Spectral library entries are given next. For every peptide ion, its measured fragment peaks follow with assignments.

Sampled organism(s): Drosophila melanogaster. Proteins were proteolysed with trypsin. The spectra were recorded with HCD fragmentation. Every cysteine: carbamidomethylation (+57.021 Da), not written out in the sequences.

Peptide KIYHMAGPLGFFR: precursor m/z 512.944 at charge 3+
Masse 101.0717 Int. 18
Masse 102.0557 Int. 19
Masse 104.0538 Int. 61 (imm(M))
Masse 110.0720 Int. 57 (imm(H))
Masse 120.0815 Int. 89 (imm(F))
Masse 127.0874 Int. 19
Masse 129.0666 Int. 16
Masse 129.1029 Int. 100
Masse 130.0870 Int. 30
Masse 136.0765 Int. 78 (imm(Y))
Masse 141.1029 Int. 17
Masse 143.1184 Int. 27
Masse 147.1134 Int. 42
Masse 155.0820 Int. 26
Masse 171.1135 Int. 27
Masse 175.0905 Int. 13
Masse 175.1200 Int. 36 (y1)
Masse 183.1501 Int. 19
Masse 185.1291 Int. 12
Masse 185.1660 Int. 13
Masse 186.1241 Int. 50
Masse 197.1291 Int. 15
Masse 197.1660 Int. 20
Masse 199.1817 Int. 15
Masse 200.1403 Int. 13
Masse 201.1245 Int. 21
Masse 215.1405 Int. 14
Masse 216.0992 Int. 36
Masse 226.1195 Int. 19 (AGP internal)
Masse 228.1357 Int. 15
Masse 233.1291 Int. 13
Masse 233.1655 Int. 12
Masse 235.1195 Int. 12
Masse 257.1619 Int. 20
Masse 258.1463 Int. 18
Masse 261.1255 Int. 12
Masse 275.1721 Int. 16
Masse 276.1572 Int. 12
Masse 294.1825 Int. 17
Masse 301.1313 Int. 17
Masse 303.3846 Int. 23
Masse 303.4063 Int. 79
Masse 329.1831 Int. 28
Masse 400.2211 Int. 15
Masse 442.2742 Int. 16
Masse 442.3044 Int. 39
Masse 464.2526 Int. 98
Masse 469.3160 Int. 12
Masse 486.2833 Int. 29
Masse 526.2797 Int. 62 (y4)
Masse 531.2603 Int. 16
Masse 542.3113 Int. 34 (b4)
Masse 555.3917 Int. 14
Masse 577.3377 Int. 17
Masse 639.3632 Int. 25 (y5)
Masse 675.7761 Int. 24
Masse 678.3867 Int. 24
Masse 736.4203 Int. 16 (y6)
Masse 775.4390 Int. 55
Masse 793.4408 Int. 39 (y7)
Masse 801.4070 Int. 20 (b7)
Masse 856.4958 Int. 21
Masse 864.4738 Int. 23 (y8)
Masse 995.5190 Int. 24 (y9)
Posterior probability: 99%

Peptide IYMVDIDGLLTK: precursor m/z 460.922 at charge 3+
Masse 104.0537 Int. 7 (imm(M))
Masse 120.0815 Int. 16
Masse 123.3271 Int. 4
Masse 129.1030 Int. 12 (y1-H2O)
Masse 130.0658 Int. 5
Masse 130.0867 Int. 7 (y1-NH3)
Masse 130.8553 Int. 5
Masse 134.3054 Int. 4
Masse 136.0763 Int. 9 (imm(Y))
Masse 141.1747 Int. 5
Masse 147.1134 Int. 13 (y1)
Masse 151.9311 Int. 5
Masse 156.7306 Int. 5
Masse 187.1087 Int. 8
Masse 201.1243 Int. 8
Masse 203.1221 Int. 11
Masse 207.1762 Int. 5
Masse 230.1510 Int. 8 (y2-H2O)
Masse 246.1713 Int. 90
Masse 248.1617 Int. 23 (y2)
Masse 249.1607 Int. 18 (a2)
Masse 262.3179 Int. 4
Masse 267.1180 Int. 6
Masse 277.1565 Int. 24 (b2)
Masse 286.1414 Int. 11 (IDG internal)
Masse 295.1122 Int. 6
Masse 300.1818 Int. 100
Masse 303.3868 Int. 18
Masse 303.4088 Int. 30
Masse 313.8864 Int. 4
Masse 346.1448 Int. 15 (MVD internal)
Masse 361.2460 Int. 15 (y3)
Masse 408.1966 Int. 17 (b3)
Masse 442.2804 Int. 5
Masse 531.3519 Int. 18 (y5)
Masse 622.2970 Int. 8 (b5)
Masse 628.3661 Int. 7 (y6-H2O)
Masse 629.3784 Int. 6
Masse 646.3812 Int. 28 (y6)
Masse 674.4223 Int. 6
Masse 675.5255 Int. 13
Masse 692.1580 Int. 5
Masse 1107.7290 Int. 5
Posterior probability: 99%

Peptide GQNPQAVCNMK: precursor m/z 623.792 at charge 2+
Masse 101.0719 Int. 8 (imm(Q))
Masse 120.0816 Int. 11
Masse 129.0666 Int. 14
Masse 129.1028 Int. 62 (y1-H2O)
Masse 130.0869 Int. 19 (y1-NH3)
Masse 136.0763 Int. 7
Masse 141.0665 Int. 8
Masse 147.1134 Int. 36 (y1)
Masse 157.0978 Int. 43
Masse 160.1017 Int. 6
Masse 169.0615 Int. 37 (b2-NH3)
Masse 175.1195 Int. 12
Masse 186.0881 Int. 71 (b2)
Masse 210.0264 Int. 13
Masse 210.0803 Int. 32
Masse 210.9246 Int. 100
Masse 210.9355 Int. 6
Masse 211.0103 Int. 11
Masse 214.1195 Int. 16
Masse 224.1088 Int. 7
Masse 226.0830 Int. 10
Masse 226.1193 Int. 22
Masse 229.1189 Int. 8
Masse 258.1456 Int. 13
Masse 260.1979 Int. 17
Masse 266.0784 Int. 8
Masse 276.1563 Int. 14
Masse 283.1049 Int. 19 (b3-NH3)
Masse 300.1314 Int. 16 (b3)
Masse 303.3898 Int. 17
Masse 303.4112 Int. 11
Masse 346.1415 Int. 8
Masse 364.1514 Int. 28
Masse 373.1733 Int. 15
Masse 375.2261 Int. 6
Masse 390.2008 Int. 35
Masse 392.1989 Int. 11 (y3)
Masse 396.2255 Int. 11 (PQAV internal)
Masse 412.7056 Int. 7
Masse 413.2700 Int. 9
Masse 474.2275 Int. 15 (y8^2)
Masse 476.2748 Int. 7
Masse 489.2682 Int. 30
Masse 514.2223 Int. 7
Masse 552.2290 Int. 38 (y4)
Masse 618.3130 Int. 42
Masse 651.2977 Int. 32 (y5)
Masse 717.3799 Int. 44
Masse 722.3344 Int. 47 (y6)
Masse 828.4107 Int. 7
Masse 833.3711 Int. 14 (y7-NH3)
Masse 846.4240 Int. 17
Masse 847.4233 Int. 17
Masse 850.3981 Int. 12 (y7)
Masse 932.4533 Int. 7
Masse 939.4749 Int. 9
Masse 940.4843 Int. 20
Masse 947.4457 Int. 79 (y8)
Masse 1061.4886 Int. 14 (y9)
Masse 1062.4912 Int. 14 (y9+i)
Masse 1089.5452 Int. 12
Masse 1090.5479 Int. 16
Masse 1145.5615 Int. 8
Masse 1146.5719 Int. 38
Posterior probability: 99%

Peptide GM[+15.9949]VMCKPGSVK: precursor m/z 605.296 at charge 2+
Masse 103.5599 Int. 14
Masse 110.0719 Int. 16
Masse 119.1896 Int. 17
Masse 124.0399 Int. 33
Masse 129.1030 Int. 93 (y1-H2O)
Masse 130.0866 Int. 22 (y1-NH3)
Masse 134.5648 Int. 14
Masse 134.9484 Int. 16
Masse 136.0764 Int. 38
Masse 141.0665 Int. 20 (b2-CH4SO)
Masse 141.2226 Int. 15
Masse 141.8751 Int. 13
Masse 147.1134 Int. 63 (y1)
Masse 166.2216 Int. 16
Masse 174.3370 Int. 14
Masse 175.1199 Int. 44
Masse 188.0384 Int. 23
Masse 202.6202 Int. 14
Masse 204.1353 Int. 46
Masse 205.0649 Int. 88 (b2)
Masse 207.1395 Int. 50
Masse 210.0259 Int. 24
Masse 210.0808 Int. 74
Masse 213.1243 Int. 45
Masse 216.0991 Int. 31
Masse 240.1358 Int. 20 (b3-CH4SO)
Masse 244.1671 Int. 16
Masse 258.1453 Int. 18
Masse 289.1640 Int. 17
Masse 303.3893 Int. 100
Masse 303.4114 Int. 62
Masse 304.1338 Int. 35 (b3)
Masse 322.1664 Int. 40
Masse 343.9522 Int. 16
Masse 393.2041 Int. 19
Masse 432.0201 Int. 16
Masse 487.2913 Int. 47 (y5)
Masse 548.9077 Int. 16
Masse 573.2974 Int. 17 (precursor-CH4SO^2)
Masse 587.3093 Int. 45
Masse 610.5717 Int. 15
Masse 615.3884 Int. 16 (y6)
Masse 675.1594 Int. 48
Masse 711.5566 Int. 16
Masse 766.3839 Int. 17
Masse 775.4198 Int. 35 (y7)
Masse 879.4298 Int. 18
Masse 906.4565 Int. 58 (y8)
Masse 922.3958 Int. 19
Masse 1005.5291 Int. 40 (y9)
Masse 1088.7385 Int. 19
Posterior probability: 99%

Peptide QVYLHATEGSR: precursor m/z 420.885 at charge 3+
Masse 101.0719 Int. 6 (a1)
Masse 102.0557 Int. 4 (imm(E))
Masse 104.0537 Int. 14
Masse 110.0721 Int. 71 (imm(H))
Masse 120.0815 Int. 3
Masse 123.9894 Int. 5
Masse 126.0556 Int. 4
Masse 129.0665 Int. 3
Masse 129.1029 Int. 10
Masse 130.0692 Int. 3
Masse 136.0764 Int. 50 (imm(Y))
Masse 138.0919 Int. 3
Masse 147.1133 Int. 5
Masse 155.1187 Int. 6
Masse 158.0931 Int. 5 (y1-NH3)
Masse 159.0772 Int. 3
Masse 166.0617 Int. 4
Masse 175.0908 Int. 8
Masse 175.1199 Int. 14 (y1)
Masse 181.1092 Int. 3 (HA-CO internal)
Masse 182.1296 Int. 15
Masse 183.1137 Int. 51
Masse 187.0907 Int. 3
Masse 200.1405 Int. 11 (a2)
Masse 209.1043 Int. 10 (HA internal)
Masse 210.0263 Int. 100
Masse 210.1246 Int. 9 (b2-H2O)
Masse 211.0107 Int. 5
Masse 211.1087 Int. 4 (b2-NH3)
Masse 223.1564 Int. 3 (LH-CO internal)
Masse 234.1247 Int. 3
Masse 235.0947 Int. 3
Masse 249.1609 Int. 10
Masse 251.1509 Int. 12 (LH internal)
Masse 262.1521 Int. 12 (y2)
Masse 298.1723 Int. 8
Masse 302.1474 Int. 3 (y3-NH3)
Masse 303.3863 Int. 3
Masse 303.4089 Int. 5
Masse 312.1700 Int. 16 (b5-H2O^2)
Masse 319.1737 Int. 26 (y3)
Masse 322.1887 Int. 3 (LHA internal)
Masse 370.1793 Int. 7 (y7-H2O^2)
Masse 373.1884 Int. 17 (b3-H2O)
Masse 379.1843 Int. 34 (y7^2)
Masse 396.2047 Int. 3
Masse 414.2156 Int. 11 (YLH internal)
Masse 430.2067 Int. 4 (y4-H2O)
Masse 435.7264 Int. 8 (y8^2)
Masse 448.2168 Int. 17 (y4)
Masse 458.2785 Int. 6
Masse 486.2731 Int. 20 (b4-H2O)
Masse 517.2597 Int. 8 (y9^2)
Masse 523.2654 Int. 3
Masse 531.2546 Int. 4 (y5-H2O)
Masse 549.2651 Int. 43 (y5)
Masse 578.2744 Int. 6
Masse 602.2899 Int. 9 (y6-H2O)
Masse 620.3027 Int. 61 (y6)
Masse 624.3211 Int. 3 (b5-NH3)
Masse 638.2925 Int. 5
Masse 639.2803 Int. 5
Masse 709.3213 Int. 7
Masse 757.3625 Int. 19 (y7)
Posterior probability: 99%

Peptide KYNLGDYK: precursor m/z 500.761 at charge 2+
Masse 101.0719 Int. 7
Masse 101.1083 Int. 5 (a1)
Masse 104.0537 Int. 5
Masse 110.0721 Int. 17
Masse 113.0718 Int. 4
Masse 119.0499 Int. 4
Masse 120.0815 Int. 4
Masse 129.1030 Int. 100 (y1-H2O)
Masse 130.0870 Int. 16 (y1-NH3)
Masse 133.0615 Int. 6
Masse 136.0764 Int. 57 (imm(Y))
Masse 143.0822 Int. 5
Masse 147.1135 Int. 27 (y1)
Masse 175.1198 Int. 14
Masse 183.1503 Int. 4
Masse 186.0879 Int. 4
Masse 197.1295 Int. 4
Masse 197.1658 Int. 4
Masse 199.1815 Int. 14
Masse 200.1403 Int. 4
Masse 210.0263 Int. 31
Masse 211.1453 Int. 10
Masse 216.0991 Int. 4
Masse 217.0830 Int. 4
Masse 218.1508 Int. 4
Masse 226.1556 Int. 4
Masse 227.1766 Int. 10
Masse 229.1195 Int. 4
Masse 244.1667 Int. 20
Masse 246.1453 Int. 11
Masse 247.1454 Int. 8
Masse 256.1667 Int. 44
Masse 275.1402 Int. 5 (b2-NH3)
Masse 278.1146 Int. 7
Masse 286.1407 Int. 4 (LGD internal)
Masse 292.1671 Int. 8 (b2)
Masse 303.4020 Int. 22
Masse 310.1576 Int. 4
Masse 310.1773 Int. 47 (y2)
Masse 341.2564 Int. 5
Masse 369.2512 Int. 6
Masse 400.1841 Int. 6 (NLGD internal)
Masse 417.2475 Int. 5
Masse 470.3365 Int. 10
Masse 474.2719 Int. 8
Masse 482.2267 Int. 7 (y4)
Masse 516.3177 Int. 4
Masse 595.3118 Int. 9 (y5)
Masse 645.3625 Int. 10
Masse 655.3700 Int. 9
Masse 656.4354 Int. 19
Masse 662.3270 Int. 4
Masse 663.3396 Int. 4
Masse 664.3353 Int. 9
Masse 673.4897 Int. 5
Masse 674.3187 Int. 5 (b6-NH3)
Masse 691.3433 Int. 25 (b6)
Masse 709.3529 Int. 13 (y6)
Masse 714.4642 Int. 5
Masse 760.3868 Int. 35
Masse 773.3924 Int. 4
Masse 872.4190 Int. 26 (y7)
Masse 873.4807 Int. 25
Masse 883.4545 Int. 5
Posterior probability: 99%